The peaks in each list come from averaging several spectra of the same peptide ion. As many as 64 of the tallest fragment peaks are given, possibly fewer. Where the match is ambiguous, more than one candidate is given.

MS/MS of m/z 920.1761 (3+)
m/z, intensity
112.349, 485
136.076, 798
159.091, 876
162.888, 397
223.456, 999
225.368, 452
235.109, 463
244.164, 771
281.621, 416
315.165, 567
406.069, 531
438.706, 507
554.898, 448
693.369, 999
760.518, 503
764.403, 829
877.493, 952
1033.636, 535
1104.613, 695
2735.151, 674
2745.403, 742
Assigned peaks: {"693.369": "y7", "764.403": "y8 +A", "877.493": "y9 +I", "1104.613": "y12 +GGL", "315.165": "AATA internal"}
Assignment: GVITDLNLATDAPLLFGGLIAATAFGAR
ID confidence: 0.60

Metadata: Sample origin: Escherichia coli. The peptide ions were fragmented by HCD.